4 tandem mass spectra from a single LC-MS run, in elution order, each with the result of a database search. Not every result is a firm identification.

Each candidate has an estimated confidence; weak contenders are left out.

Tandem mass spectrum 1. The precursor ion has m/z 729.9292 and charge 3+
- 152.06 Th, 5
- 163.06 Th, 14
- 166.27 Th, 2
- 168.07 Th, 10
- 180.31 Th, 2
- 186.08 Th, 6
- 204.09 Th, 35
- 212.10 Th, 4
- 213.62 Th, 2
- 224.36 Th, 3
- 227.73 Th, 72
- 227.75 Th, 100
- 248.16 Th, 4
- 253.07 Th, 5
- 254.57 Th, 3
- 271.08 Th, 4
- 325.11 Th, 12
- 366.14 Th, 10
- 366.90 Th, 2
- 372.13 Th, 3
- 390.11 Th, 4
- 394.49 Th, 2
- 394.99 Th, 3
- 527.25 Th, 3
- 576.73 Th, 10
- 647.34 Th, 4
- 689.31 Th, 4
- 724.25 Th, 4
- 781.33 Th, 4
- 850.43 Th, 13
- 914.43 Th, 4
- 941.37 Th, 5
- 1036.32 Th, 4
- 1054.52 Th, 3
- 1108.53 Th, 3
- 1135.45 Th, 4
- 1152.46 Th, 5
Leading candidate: DGGC(cam)C(cam)GGSGNNPNC(cam)C(cam)MNQTK
Certainty: strong
Theoretical neutral mass: 2186.7656 Da
Share of listed intensity explained: 11%
Neutral mass: 2186.766 Da
Annotated peaks:
- 152.06 Th, 5 (?)
- 163.06 Th, 14 (?)
- 166.27 Th, 2 (?)
- 168.07 Th, 10 (?)
- 180.31 Th, 2 (?)
- 186.08 Th, 6 (?)
- 204.09 Th, 35 (?)
- 212.10 Th, 4 (?)
- 213.62 Th, 2 (?)
- 224.36 Th, 3 (?)
- 227.73 Th, 72 (?)
- 227.75 Th, 100 (?)
- 248.16 Th, 4 (y2)
- 253.07 Th, 5 (?)
- 254.57 Th, 3 (?)
- 271.08 Th, 4 (?)
- 325.11 Th, 12 (?)
- 366.14 Th, 10 (?)
- 366.90 Th, 2 (?)
- 372.13 Th, 3 (?)
- 390.11 Th, 4 (b4)
- 394.49 Th, 2 (?)
- 394.99 Th, 3 (?)
- 527.25 Th, 3 (?)
- 576.73 Th, 10 (y9++)
- 647.34 Th, 4 (?)
- 689.31 Th, 4 (?)
- 724.25 Th, 4 (prec-NH3+++)
- 781.33 Th, 4 (y6)
- 850.43 Th, 13 (?)
- 914.43 Th, 4 (?)
- 941.37 Th, 5 (y7)
- 1036.32 Th, 4 (b11)
- 1054.52 Th, 3 (?)
- 1108.53 Th, 3 (?)
- 1135.45 Th, 4 (?)
- 1152.46 Th, 5 (y9)

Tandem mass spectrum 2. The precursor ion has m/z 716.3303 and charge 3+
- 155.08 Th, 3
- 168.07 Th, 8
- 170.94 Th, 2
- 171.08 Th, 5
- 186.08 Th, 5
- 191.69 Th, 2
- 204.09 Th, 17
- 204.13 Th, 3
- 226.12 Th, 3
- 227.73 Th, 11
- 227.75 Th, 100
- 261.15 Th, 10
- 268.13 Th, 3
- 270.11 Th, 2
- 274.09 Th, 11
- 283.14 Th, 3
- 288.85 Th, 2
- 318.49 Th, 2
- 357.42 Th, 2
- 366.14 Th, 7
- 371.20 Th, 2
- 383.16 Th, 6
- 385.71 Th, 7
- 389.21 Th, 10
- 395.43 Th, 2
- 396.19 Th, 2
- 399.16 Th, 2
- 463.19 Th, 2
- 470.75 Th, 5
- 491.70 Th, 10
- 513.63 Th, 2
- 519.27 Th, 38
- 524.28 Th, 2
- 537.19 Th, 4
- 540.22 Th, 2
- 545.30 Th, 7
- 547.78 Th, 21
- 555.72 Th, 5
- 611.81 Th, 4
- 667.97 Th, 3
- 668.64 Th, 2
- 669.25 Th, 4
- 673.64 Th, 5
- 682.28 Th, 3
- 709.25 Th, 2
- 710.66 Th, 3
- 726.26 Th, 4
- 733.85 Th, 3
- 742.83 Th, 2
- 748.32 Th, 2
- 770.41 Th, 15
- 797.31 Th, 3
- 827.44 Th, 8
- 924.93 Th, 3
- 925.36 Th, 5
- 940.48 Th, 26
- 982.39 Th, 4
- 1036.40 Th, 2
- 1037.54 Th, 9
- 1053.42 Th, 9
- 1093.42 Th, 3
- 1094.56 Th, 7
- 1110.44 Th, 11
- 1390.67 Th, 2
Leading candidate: AFRC(cam)ETC(cam)GASFVRDDSLR
Certainty: weak
Neutral mass: 2145.969 Da
Annotated peaks:
- 155.08 Th, 3 (?)
- 168.07 Th, 8 (?)
- 170.94 Th, 2 (?)
- 171.08 Th, 5 (?)
- 186.08 Th, 5 (?)
- 191.69 Th, 2 (?)
- 204.09 Th, 17 (?)
- 204.13 Th, 3 (?)
- 226.12 Th, 3 (?)
- 227.73 Th, 11 (?)
- 227.75 Th, 100 (?)
- 261.15 Th, 10 (?)
- 268.13 Th, 3 (b4++)
- 270.11 Th, 2 (?)
- 274.09 Th, 11 (?)
- 283.14 Th, 3 (?)
- 288.85 Th, 2 (?)
- 318.49 Th, 2 (?)
- 357.42 Th, 2 (?)
- 366.14 Th, 7 (?)
- 371.20 Th, 2 (?)
- 383.16 Th, 6 (?)
- 385.71 Th, 7 (?)
- 389.21 Th, 10 (?)
- 395.43 Th, 2 (?)
- 396.19 Th, 2 (?)
- 399.16 Th, 2 (?)
- 463.19 Th, 2 (b7++)
- 470.75 Th, 5 (?)
- 491.70 Th, 10 (b8++)
- 513.63 Th, 2 (?)
- 519.27 Th, 38 (?)
- 524.28 Th, 2 (?)
- 537.19 Th, 4 (?)
- 540.22 Th, 2 (?)
- 545.30 Th, 7 (?)
- 547.78 Th, 21 (y9++)
- 555.72 Th, 5 (?)
- 611.81 Th, 4 (y11++)
- 667.97 Th, 3 (?)
- 668.64 Th, 2 (?)
- 669.25 Th, 4 (?)
- 673.64 Th, 5 (?)
- 682.28 Th, 3 (?)
- 709.25 Th, 2 (?)
- 710.66 Th, 3 (prec-NH3+++)
- 726.26 Th, 4 (?)
- 733.85 Th, 3 (?)
- 742.83 Th, 2 (?)
- 748.32 Th, 2 (?)
- 770.41 Th, 15 (?)
- 797.31 Th, 3 (?)
- 827.44 Th, 8 (?)
- 924.93 Th, 3 (?)
- 925.36 Th, 5 (b7)
- 940.48 Th, 26 (?)
- 982.39 Th, 4 (b8)
- 1036.40 Th, 2 (b9-NH3)
- 1037.54 Th, 9 (?)
- 1053.42 Th, 9 (b9)
- 1093.42 Th, 3 (?)
- 1094.56 Th, 7 (y9)
- 1110.44 Th, 11 (?)
- 1390.67 Th, 2 (?)

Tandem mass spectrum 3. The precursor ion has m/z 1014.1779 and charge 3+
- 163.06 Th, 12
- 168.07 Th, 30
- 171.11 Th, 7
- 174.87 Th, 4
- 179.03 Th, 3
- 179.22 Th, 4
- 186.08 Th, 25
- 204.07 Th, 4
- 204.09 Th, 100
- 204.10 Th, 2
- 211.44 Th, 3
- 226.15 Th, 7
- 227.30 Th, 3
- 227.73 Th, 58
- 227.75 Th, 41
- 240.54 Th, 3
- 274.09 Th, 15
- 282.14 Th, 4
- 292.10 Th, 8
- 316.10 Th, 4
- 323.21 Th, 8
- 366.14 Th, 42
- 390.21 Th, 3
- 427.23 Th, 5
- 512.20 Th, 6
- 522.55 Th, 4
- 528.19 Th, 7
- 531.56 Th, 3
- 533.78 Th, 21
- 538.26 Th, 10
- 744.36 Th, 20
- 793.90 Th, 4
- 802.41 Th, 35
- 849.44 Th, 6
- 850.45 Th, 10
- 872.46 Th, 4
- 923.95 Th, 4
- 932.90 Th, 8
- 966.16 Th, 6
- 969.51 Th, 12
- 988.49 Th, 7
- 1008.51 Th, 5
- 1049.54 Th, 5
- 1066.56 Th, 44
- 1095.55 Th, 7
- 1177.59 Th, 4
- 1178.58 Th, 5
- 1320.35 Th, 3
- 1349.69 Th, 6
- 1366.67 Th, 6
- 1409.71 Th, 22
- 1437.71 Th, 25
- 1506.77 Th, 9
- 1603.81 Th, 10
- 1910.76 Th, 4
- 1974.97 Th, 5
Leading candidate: GSPTPSGTRPTAGQAAPPSQQPPKPQEQSR
Certainty: strong
Theoretical neutral mass: 3039.5122 Da
Share of listed intensity explained: 38%
Neutral mass: 3039.512 Da
Annotated peaks:
- 163.06 Th, 12 (?)
- 168.07 Th, 30 (?)
- 171.11 Th, 7 (?)
- 174.87 Th, 4 (?)
- 179.03 Th, 3 (?)
- 179.22 Th, 4 (?)
- 186.08 Th, 25 (?)
- 204.07 Th, 4 (?)
- 204.09 Th, 100 (?)
- 204.10 Th, 2 (?)
- 211.44 Th, 3 (?)
- 226.15 Th, 7 (?)
- 227.30 Th, 3 (?)
- 227.73 Th, 58 (?)
- 227.75 Th, 41 (?)
- 240.54 Th, 3 (?)
- 274.09 Th, 15 (?)
- 282.14 Th, 4 (internal PPS)
- 292.10 Th, 8 (?)
- 316.10 Th, 4 (?)
- 323.21 Th, 8 (internal PPK)
- 366.14 Th, 42 (?)
- 390.21 Th, 3 (y3)
- 427.23 Th, 5 (?)
- 512.20 Th, 6 (?)
- 522.55 Th, 4 (?)
- 528.19 Th, 7 (?)
- 531.56 Th, 3 (?)
- 533.78 Th, 21 (y9++)
- 538.26 Th, 10 (internal PPSQQ)
- 744.36 Th, 20 (y6)
- 793.90 Th, 4 (y14-NH3++)
- 802.41 Th, 35 (y14++)
- 849.44 Th, 6 (?)
- 850.45 Th, 10 (?)
- 872.46 Th, 4 (y7)
- 923.95 Th, 4 (b20++)
- 932.90 Th, 8 (?)
- 966.16 Th, 6 (y28+++)
- 969.51 Th, 12 (y8)
- 988.49 Th, 7 (?)
- 1008.51 Th, 5 (prec-NH3+++)
- 1049.54 Th, 5 (y9-NH3)
- 1066.56 Th, 44 (y9)
- 1095.55 Th, 7 (?)
- 1177.59 Th, 4 (y10-NH3)
- 1178.58 Th, 5 (?)
- 1320.35 Th, 3 (?)
- 1349.69 Th, 6 (y26++)
- 1366.67 Th, 6 (b15)
- 1409.71 Th, 22 (y12)
- 1437.71 Th, 25 (b16)
- 1506.77 Th, 9 (y13)
- 1603.81 Th, 10 (y14)
- 1910.76 Th, 4 (?)
- 1974.97 Th, 5 (b21)

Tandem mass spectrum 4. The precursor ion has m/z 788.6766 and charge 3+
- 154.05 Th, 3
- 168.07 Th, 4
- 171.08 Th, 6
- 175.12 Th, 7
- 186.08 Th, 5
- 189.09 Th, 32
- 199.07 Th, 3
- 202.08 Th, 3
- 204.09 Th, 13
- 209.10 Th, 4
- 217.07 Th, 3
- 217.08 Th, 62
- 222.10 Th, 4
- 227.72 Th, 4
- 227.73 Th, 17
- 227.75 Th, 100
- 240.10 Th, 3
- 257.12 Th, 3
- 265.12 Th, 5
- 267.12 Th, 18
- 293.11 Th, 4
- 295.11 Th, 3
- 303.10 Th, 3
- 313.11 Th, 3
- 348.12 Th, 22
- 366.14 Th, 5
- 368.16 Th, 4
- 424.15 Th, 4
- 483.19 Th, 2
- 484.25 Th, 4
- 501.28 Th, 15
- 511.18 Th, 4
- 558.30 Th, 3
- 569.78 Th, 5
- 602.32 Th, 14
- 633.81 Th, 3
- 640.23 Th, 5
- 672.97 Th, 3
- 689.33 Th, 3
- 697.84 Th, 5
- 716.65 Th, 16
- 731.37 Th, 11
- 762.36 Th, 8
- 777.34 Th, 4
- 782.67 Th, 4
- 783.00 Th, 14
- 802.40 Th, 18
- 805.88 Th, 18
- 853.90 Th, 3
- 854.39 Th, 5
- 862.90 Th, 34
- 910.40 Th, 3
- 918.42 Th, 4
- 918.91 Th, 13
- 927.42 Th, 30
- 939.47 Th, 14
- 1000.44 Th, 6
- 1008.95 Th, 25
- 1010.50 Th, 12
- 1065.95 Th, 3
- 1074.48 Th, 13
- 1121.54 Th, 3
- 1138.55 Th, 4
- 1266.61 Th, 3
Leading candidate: SEMYENSEQQQAHAETPTQR
Certainty: very strong
Theoretical neutral mass: 2363.0084 Da
Share of listed intensity explained: 73%
Neutral mass: 2363.008 Da
Annotated peaks:
- 154.05 Th, 3 (?)
- 168.07 Th, 4 (?)
- 171.08 Th, 6 (?)
- 175.12 Th, 7 (y1)
- 186.08 Th, 5 (?)
- 189.09 Th, 32 (a2)
- 199.07 Th, 3 (b2-H2O)
- 202.08 Th, 3 (internal NS)
- 204.09 Th, 13 (?)
- 209.10 Th, 4 (internal AH)
- 217.07 Th, 3 (?)
- 217.08 Th, 62 (b2)
- 222.10 Th, 4 (?)
- 227.72 Th, 4 (?)
- 227.73 Th, 17 (?)
- 227.75 Th, 100 (?)
- 240.10 Th, 3 (?)
- 257.12 Th, 3 (internal QQ)
- 265.12 Th, 5 (internal YE-CO)
- 267.12 Th, 18 (internal MY-CO)
- 293.11 Th, 4 (internal YE)
- 295.11 Th, 3 (internal MY)
- 303.10 Th, 3 (?)
- 313.11 Th, 3 (?)
- 348.12 Th, 22 (b3)
- 366.14 Th, 5 (?)
- 368.16 Th, 4 (?)
- 424.15 Th, 4 (internal EMY)
- 483.19 Th, 2 (a4)
- 484.25 Th, 4 (y4-NH3)
- 501.28 Th, 15 (y4)
- 511.18 Th, 4 (b4)
- 558.30 Th, 3 (?)
- 569.78 Th, 5 (y10++)
- 602.32 Th, 14 (y5)
- 633.81 Th, 3 (y11++)
- 640.23 Th, 5 (b5)
- 672.97 Th, 3 (y17+++)
- 689.33 Th, 3 (y12-NH3++)
- 697.84 Th, 5 (y12++)
- 716.65 Th, 16 (y18+++)
- 731.37 Th, 11 (y6)
- 762.36 Th, 8 (y13++)
- 777.34 Th, 4 (?)
- 782.67 Th, 4 (prec-H2O+++)
- 783.00 Th, 14 (prec-NH3+++)
- 802.40 Th, 18 (y7)
- 805.88 Th, 18 (y14++)
- 853.90 Th, 3 (y15-H2O++)
- 854.39 Th, 5 (y15-NH3++)
- 862.90 Th, 34 (y15++)
- 910.40 Th, 3 (?)
- 918.42 Th, 4 (y16-H2O++)
- 918.91 Th, 13 (y16-NH3++)
- 927.42 Th, 30 (y16++)
- 939.47 Th, 14 (y8)
- 1000.44 Th, 6 (y17-NH3++)
- 1008.95 Th, 25 (y17++)
- 1010.50 Th, 12 (y9)
- 1065.95 Th, 3 (y18-NH3++)
- 1074.48 Th, 13 (y18++)
- 1121.54 Th, 3 (y10-NH3)
- 1138.55 Th, 4 (y10)
- 1266.61 Th, 3 (y11)

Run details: Digest: trypsin. The technique used to fragment the peptides was HCD.